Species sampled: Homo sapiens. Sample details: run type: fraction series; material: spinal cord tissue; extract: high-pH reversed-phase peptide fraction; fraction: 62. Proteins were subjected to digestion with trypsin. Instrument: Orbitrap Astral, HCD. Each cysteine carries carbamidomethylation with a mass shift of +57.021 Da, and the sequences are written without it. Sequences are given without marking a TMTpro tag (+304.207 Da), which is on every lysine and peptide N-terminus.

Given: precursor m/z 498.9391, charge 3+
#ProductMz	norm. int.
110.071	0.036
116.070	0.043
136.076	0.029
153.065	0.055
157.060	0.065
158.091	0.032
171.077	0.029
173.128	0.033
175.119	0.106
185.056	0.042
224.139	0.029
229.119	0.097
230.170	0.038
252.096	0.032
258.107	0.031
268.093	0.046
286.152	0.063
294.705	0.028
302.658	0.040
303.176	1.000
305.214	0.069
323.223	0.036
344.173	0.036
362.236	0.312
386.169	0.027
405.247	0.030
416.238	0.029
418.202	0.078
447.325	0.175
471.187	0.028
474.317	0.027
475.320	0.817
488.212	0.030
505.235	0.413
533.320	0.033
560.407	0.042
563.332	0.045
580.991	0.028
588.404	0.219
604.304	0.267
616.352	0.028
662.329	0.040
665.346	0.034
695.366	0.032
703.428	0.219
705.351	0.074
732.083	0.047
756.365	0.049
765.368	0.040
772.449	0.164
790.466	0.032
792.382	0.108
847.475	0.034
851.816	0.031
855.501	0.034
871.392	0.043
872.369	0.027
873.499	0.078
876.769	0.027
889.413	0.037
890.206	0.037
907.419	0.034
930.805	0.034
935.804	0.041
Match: GIIDSTVSDQR
ID confidence: 0.99
Modified residues: only the fixed ones | Formula: C56[13C]7H108N16[15N]2O23 | Monoisotopic mass: 1493.8010 Da | Precursor mass error: -3.7 ppm | Share of listed intensity explained: 76% | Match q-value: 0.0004 | Neutral mass: 1493.795 Da | Stretches of unproven order: none
Peaks accounted for: 175.12 y1 | 303.18 y2 | 418.20 y3 | 505.24 y4 | 604.30 y5 | 302.66 y5^2 | 705.35 y6 | 792.38 y7 | 907.42 y8 | 362.24 b1 | 475.32 b2 | 588.40 b3 | 703.43 b4 | 790.47 b5 | 158.09 y1-17 | 286.15 y2-17 | 488.21 y4-17 | 344.17 y6-18^2 | 889.41 y8-18 | 772.45 b5-18 | 873.50 b6-18 | 447.33 a2 | 560.41 a3 | 229.12 internal-ID | 305.21 cleaved tag